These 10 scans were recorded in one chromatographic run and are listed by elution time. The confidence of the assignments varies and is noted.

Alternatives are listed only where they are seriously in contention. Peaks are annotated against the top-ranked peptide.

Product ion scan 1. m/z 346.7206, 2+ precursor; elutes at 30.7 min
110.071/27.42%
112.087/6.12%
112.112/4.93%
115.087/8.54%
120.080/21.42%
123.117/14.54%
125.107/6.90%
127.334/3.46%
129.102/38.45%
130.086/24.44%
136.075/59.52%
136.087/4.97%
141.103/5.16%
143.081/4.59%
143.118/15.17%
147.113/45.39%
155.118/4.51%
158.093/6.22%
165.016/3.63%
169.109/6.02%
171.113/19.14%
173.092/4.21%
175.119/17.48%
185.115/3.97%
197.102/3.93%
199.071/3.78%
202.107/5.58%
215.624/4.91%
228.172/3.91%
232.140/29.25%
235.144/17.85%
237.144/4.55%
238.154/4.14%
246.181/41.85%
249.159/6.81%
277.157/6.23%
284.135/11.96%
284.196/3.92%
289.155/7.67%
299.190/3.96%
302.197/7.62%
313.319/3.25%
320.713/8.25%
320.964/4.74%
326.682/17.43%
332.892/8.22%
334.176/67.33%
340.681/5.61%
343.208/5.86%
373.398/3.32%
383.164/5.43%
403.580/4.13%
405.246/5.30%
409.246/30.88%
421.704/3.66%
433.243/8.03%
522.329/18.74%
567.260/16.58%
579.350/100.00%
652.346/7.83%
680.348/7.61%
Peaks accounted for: y4 at 409.246; y5 at 522.329; y6 at 579.350; b2 at 171.113; b3 at 284.196; a2 at 143.118
Candidate sequences:
  LGLPPVP (0.75)
Measured neutral mass: 691.427 Da

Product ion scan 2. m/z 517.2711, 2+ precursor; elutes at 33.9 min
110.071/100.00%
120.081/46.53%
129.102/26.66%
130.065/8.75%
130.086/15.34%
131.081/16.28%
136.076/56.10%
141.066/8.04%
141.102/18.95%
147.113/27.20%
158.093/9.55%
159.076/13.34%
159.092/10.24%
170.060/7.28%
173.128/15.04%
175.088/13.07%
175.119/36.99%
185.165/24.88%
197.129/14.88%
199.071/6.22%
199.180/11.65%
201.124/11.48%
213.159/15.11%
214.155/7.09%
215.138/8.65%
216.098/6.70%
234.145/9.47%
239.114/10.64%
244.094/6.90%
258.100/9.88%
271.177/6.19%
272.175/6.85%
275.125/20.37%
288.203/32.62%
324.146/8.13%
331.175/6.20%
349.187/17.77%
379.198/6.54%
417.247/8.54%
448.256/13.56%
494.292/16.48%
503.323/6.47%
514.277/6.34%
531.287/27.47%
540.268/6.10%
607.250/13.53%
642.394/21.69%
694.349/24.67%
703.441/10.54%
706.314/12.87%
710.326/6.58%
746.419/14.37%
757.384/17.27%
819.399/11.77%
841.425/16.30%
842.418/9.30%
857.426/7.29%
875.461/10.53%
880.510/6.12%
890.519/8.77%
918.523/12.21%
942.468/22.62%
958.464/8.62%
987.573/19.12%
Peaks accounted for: y1 at 147.113; y2 at 349.187; y3 at 448.256; y6 at 746.419; y7 at 875.461; b2 at 159.076; y1-H2O at 129.102; y1-NH3 at 130.086; y2-H2O at 331.175; b2-H2O at 141.066; a2 at 131.081; W immonium at 159.092
Candidate sequences:
  ASENAIVW(ox)K (0.40)
Measured neutral mass: 1032.528 Da

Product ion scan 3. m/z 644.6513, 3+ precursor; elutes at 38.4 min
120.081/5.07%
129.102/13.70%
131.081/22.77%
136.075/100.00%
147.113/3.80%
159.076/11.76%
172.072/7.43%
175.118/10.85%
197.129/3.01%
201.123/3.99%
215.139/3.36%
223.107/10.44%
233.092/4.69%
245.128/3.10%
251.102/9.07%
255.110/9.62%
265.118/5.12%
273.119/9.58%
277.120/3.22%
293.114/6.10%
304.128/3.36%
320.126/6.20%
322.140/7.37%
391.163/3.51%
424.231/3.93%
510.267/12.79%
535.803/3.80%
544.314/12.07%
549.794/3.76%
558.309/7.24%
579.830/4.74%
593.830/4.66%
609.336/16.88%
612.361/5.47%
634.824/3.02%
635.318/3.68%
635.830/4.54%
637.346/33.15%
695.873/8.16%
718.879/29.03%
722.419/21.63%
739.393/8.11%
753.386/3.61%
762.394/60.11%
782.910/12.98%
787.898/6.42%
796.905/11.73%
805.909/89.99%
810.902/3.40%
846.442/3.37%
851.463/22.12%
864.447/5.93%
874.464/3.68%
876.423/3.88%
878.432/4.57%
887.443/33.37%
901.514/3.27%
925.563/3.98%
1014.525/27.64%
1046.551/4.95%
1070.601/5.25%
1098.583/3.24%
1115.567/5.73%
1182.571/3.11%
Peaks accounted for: y1 at 175.118; y10^2 at 544.314; y11^2 at 579.830; y12^2 at 637.346; y13^2 at 718.879; y14^2 at 762.394; y15^2 at 805.909; y16^2 at 887.443; b2 at 159.076; b3 at 322.140; y10-NH3 at 1070.601; y10-NH3^2 at 535.803; y14-H2O^2 at 753.386; y15-H2O^2 at 796.905; y16-H2O^2 at 878.432; b3-H2O at 304.128; b4-H2O at 391.163; a2 at 131.081; internal-PV at 197.129; internal-SL at 201.123; internal-YS-CO at 223.107; internal-YS-H2O at 233.092; internal-YS at 251.102; Y immonium at 136.075
Candidate sequences:
  SAYSSYS(fo)APVSSSLSVRR (0.25)
Measured neutral mass: 1930.932 Da

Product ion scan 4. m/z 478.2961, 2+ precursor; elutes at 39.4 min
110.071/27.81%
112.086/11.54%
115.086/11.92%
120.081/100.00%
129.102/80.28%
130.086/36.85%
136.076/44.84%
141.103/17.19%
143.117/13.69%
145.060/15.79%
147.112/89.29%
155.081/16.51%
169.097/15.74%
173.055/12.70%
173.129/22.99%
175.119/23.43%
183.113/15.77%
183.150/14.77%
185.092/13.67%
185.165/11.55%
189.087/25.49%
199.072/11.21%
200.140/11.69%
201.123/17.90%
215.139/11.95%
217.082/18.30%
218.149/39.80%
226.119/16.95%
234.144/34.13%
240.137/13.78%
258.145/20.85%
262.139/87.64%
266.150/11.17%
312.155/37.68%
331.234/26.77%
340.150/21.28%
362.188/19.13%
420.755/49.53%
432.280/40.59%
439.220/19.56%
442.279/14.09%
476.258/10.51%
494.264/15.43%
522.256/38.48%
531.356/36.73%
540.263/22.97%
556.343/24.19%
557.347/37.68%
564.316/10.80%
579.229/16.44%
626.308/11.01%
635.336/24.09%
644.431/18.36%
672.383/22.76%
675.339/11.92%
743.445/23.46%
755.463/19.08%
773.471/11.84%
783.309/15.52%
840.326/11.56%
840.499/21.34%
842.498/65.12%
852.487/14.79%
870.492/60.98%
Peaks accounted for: y1 at 147.112; y2 at 218.149; y3 at 331.234; y4 at 432.280; y5 at 531.356; y6 at 644.431; y7 at 755.463; y8 at 842.498; b2 at 201.123; b3 at 312.155; y1-H2O at 129.102; y1-NH3 at 130.086; y2-H2O at 200.140; b2-H2O at 183.113; a2 at 173.129
Candidate sequences:
  LSE(-h2o)IVTLAK (0.45)
  LS(-h2o)EIVTLAK (0.45)
Measured neutral mass: 954.578 Da

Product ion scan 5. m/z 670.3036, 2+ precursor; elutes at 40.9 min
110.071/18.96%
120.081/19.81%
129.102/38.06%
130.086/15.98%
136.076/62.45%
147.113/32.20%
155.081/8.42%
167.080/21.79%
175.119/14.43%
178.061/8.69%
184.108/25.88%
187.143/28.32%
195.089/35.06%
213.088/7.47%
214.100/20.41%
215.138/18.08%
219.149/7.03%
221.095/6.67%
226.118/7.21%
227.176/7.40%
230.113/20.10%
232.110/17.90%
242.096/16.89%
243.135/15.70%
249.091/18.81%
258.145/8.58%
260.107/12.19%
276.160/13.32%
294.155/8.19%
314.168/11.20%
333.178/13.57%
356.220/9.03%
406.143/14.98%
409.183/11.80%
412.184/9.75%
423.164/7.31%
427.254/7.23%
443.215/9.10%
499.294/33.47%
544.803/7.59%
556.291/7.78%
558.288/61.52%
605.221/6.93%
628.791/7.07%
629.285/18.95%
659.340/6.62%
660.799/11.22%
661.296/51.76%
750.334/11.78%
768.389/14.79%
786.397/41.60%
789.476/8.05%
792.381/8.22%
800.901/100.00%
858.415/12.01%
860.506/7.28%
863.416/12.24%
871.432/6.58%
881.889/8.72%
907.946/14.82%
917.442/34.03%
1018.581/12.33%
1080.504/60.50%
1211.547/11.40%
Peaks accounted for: y1 at 147.113; y2 at 276.160; y3 at 333.178; y5 at 558.288; y7 at 786.397; y8 at 917.442; y9 at 1080.504; y10 at 1211.547; b2 at 260.107; y1-H2O at 129.102; y1-NH3 at 130.086; y2-H2O at 258.145; y7-H2O at 768.389; b2-H2O at 242.096; b3-NH3 at 406.143; a2 at 232.110; precursor-H2O^2 at 661.296; internal-PQ at 226.118; internal-PQGE at 412.184; Y immonium at 136.076
Candidate sequences:
  QMYMS(fo)LPQGEK (0.90)
Mods: formylation on S5
Molecular formula: C57H90N14O19S2
Precursor error: -1.6 ppm
Measured neutral mass: 1338.593 Da

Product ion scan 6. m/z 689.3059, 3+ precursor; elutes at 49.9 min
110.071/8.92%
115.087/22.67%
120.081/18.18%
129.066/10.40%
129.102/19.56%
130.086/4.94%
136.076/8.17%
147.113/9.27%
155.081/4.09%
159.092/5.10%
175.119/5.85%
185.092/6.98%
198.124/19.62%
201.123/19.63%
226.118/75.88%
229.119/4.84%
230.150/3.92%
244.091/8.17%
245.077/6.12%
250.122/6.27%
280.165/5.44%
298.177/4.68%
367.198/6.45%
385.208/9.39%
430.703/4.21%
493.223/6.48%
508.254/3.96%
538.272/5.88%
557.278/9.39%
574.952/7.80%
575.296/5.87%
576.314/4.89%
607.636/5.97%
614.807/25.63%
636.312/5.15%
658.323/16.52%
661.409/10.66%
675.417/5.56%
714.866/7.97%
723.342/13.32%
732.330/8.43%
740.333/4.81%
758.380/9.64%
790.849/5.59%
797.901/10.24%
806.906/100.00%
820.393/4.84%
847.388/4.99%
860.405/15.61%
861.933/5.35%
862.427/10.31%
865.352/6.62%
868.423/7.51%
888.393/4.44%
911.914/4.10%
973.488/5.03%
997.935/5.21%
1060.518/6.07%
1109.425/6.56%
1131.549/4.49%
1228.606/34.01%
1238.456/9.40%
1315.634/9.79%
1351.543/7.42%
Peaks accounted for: y1 at 147.113; y2 at 250.122; y4 at 493.223; y7 at 865.352; y9 at 1109.425; y10 at 1238.456; y11 at 1351.543; y12^2 at 740.333; y13^2 at 790.849; y14^2 at 847.388; y15^2 at 911.914; y17^2 at 997.935; b2 at 129.066; b3 at 244.091; y1-H2O at 129.102; y1-NH3 at 130.086; W immonium at 159.092
Candidate sequences:
  AGDELTKIEDEDEQGWCK (0.90)
Mods: none
Molecular formula: C86H132N22O35S
Precursor error: +0.6 ppm
Protein match: Protein kinase C and casein kinase substrate in neurons protein 2 (Pacsin2, Q9WVE8)
Position in protein: 449-466
Organism: Mus musculus
Measured neutral mass: 2064.896 Da

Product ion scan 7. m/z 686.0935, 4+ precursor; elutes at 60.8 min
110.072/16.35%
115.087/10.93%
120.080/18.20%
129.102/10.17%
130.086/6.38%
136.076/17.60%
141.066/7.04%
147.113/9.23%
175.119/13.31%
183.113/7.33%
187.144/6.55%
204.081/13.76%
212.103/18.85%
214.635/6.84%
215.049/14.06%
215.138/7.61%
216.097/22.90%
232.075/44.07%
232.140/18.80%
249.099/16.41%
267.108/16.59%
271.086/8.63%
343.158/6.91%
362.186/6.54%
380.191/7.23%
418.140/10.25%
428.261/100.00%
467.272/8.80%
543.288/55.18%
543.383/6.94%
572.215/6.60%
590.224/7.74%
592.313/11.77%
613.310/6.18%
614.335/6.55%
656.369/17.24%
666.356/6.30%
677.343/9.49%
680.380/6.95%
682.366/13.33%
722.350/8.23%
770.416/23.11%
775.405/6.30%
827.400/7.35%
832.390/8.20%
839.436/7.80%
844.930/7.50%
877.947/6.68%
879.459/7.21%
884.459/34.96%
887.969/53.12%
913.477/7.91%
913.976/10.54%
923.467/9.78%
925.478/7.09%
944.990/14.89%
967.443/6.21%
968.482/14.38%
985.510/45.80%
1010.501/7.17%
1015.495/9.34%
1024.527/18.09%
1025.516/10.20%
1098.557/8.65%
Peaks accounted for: y1 at 175.119; y11^2 at 682.366; y14^2 at 839.436; y15^2 at 887.969; y15^3 at 592.313; y17^2 at 1010.501; b2 at 267.108; b3 at 380.191; b6 at 722.350; b8 at 967.443; b16^2 at 944.990; y5-H2O at 677.343; y15-NH3^2 at 879.459; b2-H2O at 249.099; b3-H2O at 362.186; b18-NH3^2 at 1015.495; internal-LND at 343.158; H immonium at 110.072; F immonium at 120.080; Y immonium at 136.076
Candidate sequences:
  Q(deam)HILNDMNPSNLHLFISAYNSRR (0.90)
Mods: deamidation on Q1
Molecular formula: C119H185N37O36S
Precursor error: -2.0 ppm
Protein match: Protein NDRG1 (Ndrg1, Q62433)
Position in protein: 213-235
Organism: Mus musculus
Measured neutral mass: 2740.345 Da

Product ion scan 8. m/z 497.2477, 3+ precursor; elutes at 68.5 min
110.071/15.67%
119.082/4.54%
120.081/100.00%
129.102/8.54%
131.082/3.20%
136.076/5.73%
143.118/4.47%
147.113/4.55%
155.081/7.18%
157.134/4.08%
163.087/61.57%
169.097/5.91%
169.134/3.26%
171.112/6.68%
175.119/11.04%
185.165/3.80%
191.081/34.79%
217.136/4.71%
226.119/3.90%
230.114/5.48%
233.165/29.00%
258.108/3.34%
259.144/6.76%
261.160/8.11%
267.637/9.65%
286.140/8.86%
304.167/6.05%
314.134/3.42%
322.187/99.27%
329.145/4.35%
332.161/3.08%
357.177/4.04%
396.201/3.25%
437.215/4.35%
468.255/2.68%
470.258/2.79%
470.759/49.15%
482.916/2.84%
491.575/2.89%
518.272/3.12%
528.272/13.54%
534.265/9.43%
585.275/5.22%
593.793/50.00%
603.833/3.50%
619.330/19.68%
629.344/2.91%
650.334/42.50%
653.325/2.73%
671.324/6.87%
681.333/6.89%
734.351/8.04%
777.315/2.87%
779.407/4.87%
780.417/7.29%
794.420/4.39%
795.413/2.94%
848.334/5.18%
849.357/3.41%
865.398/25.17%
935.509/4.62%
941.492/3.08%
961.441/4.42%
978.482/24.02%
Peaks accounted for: y1 at 175.119; y2 at 322.187; y3 at 437.215; y4 at 534.265; y4^2 at 267.637; y5 at 671.324; y7^2 at 470.759; y8^2 at 528.272; y9^2 at 593.793; y9^3 at 396.201; y10^2 at 650.334; b1 at 191.081; b2 at 304.167; y9-NH3^2 at 585.275; a1 at 163.087; precursor-NH3^3 at 491.575; H immonium at 110.071; F immonium at 120.081
Candidate sequences:
  (carb)-FLMDLRHPDFR (0.85)
Mods: carbamylation on the N-terminus
Molecular formula: C67H100N20O17S
Precursor error: -5.6 ppm
Protein match: Isoform 2 of Syntaxin-binding protein 1 (STXBP1, P61764-2)
Position in protein: 578-588
Organism: Homo sapiens
Measured neutral mass: 1488.721 Da

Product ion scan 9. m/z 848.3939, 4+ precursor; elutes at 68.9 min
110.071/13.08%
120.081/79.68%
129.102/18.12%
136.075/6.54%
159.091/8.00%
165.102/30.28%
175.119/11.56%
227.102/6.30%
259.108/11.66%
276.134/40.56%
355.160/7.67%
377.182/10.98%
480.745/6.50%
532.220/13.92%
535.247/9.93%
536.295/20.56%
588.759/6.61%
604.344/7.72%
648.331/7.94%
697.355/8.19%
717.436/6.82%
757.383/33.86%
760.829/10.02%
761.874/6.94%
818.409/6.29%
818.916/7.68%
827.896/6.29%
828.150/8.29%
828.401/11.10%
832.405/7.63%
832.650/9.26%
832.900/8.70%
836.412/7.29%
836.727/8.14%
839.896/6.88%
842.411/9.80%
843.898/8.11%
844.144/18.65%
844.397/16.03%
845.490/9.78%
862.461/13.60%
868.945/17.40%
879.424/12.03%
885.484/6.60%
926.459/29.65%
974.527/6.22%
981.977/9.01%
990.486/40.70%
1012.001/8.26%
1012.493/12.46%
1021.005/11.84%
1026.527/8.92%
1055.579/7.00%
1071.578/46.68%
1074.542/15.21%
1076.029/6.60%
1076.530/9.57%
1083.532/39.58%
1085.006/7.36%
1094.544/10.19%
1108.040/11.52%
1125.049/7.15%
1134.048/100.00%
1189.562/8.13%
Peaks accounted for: y1 at 175.119; y6 at 757.383; y7 at 885.484; y9 at 1055.579; y15^2 at 879.424; y19^2 at 1108.040; b9^2 at 532.220; b10^2 at 588.759; b13^2 at 760.829; y14-NH3^2 at 842.411; y19-CH4SO^2 at 1076.029; precursor-H2O^4 at 843.898; precursor-NH3^4 at 844.144; internal-PEQ at 355.160; H immonium at 110.071; F immonium at 120.081; W immonium at 159.091; precursor-NH3^4 M+1 at 844.397; y19-CH4SO^2 M+1 at 1076.530
Candidate sequences:
  EGSSHNWQHITDQIGM(ox)FCFTGLKPEQVER (0.90)
Mods: oxidation on M16
Molecular formula: C147H220N42O47S2
Precursor error: -2.7 ppm
Protein match: Aspartate aminotransferase, mitochondrial (Got2, P05202)
Position in protein: 365-393
Organism: Mus musculus
Measured neutral mass: 3389.546 Da

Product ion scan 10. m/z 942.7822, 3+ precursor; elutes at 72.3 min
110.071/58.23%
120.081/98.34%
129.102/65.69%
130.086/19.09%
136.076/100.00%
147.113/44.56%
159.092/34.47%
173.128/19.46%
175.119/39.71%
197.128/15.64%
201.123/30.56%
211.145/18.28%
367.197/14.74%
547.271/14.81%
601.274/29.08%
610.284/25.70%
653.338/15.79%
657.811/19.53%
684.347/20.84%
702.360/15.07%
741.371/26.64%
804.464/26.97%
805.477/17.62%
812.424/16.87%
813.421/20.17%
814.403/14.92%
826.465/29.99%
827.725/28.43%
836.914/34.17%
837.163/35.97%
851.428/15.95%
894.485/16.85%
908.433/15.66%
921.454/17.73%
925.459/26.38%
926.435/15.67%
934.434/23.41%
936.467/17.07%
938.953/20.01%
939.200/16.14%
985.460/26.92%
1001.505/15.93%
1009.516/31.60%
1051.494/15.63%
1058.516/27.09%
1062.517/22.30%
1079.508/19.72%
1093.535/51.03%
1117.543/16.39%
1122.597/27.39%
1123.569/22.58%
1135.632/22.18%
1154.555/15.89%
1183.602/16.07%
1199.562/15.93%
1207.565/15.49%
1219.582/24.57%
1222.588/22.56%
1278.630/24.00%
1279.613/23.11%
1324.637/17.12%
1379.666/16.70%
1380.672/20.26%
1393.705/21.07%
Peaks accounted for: y1 at 147.113; y3 at 367.197; y8 at 894.485; y9 at 1009.516; y10 at 1122.597; y13 at 1393.705; b6 at 684.347; b7 at 741.371; b17^2 at 908.433; y1-H2O at 129.102; y1-NH3 at 130.086; y18-NH3^2 at 985.460; b10-NH3 at 1051.494; Y immonium at 136.076
Candidate sequences:
  MRGPELGPETSM(ox)EGDVLDTLEALGYK isolated at M+2 (0.80)
  MRGPELGP(ox)ETSMEGDVLDTLEALGYK isolated at M+2 (0.10)
Protein match: Protein FAM98B (Fam98b, Q80VD1)
Position in protein: 1-26
Organism: Mus musculus
Measured neutral mass: 2825.325 Da (M+2 peak)

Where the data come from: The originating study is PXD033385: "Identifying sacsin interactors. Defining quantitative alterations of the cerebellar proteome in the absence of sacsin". Species listed for the study: Homo sapiens and Mus musculus. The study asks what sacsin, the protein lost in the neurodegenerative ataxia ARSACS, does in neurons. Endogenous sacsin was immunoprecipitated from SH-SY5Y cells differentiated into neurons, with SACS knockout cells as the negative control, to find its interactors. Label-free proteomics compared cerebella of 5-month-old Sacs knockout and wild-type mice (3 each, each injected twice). The sample: strain: C57BL/6; material: cerebellum; genotype: Sacs knockout; extract: whole tissue lysate (8 M urea); method: Orbitrap Exploris 480. Cleaved with trypsin. Fragmentation: HCD.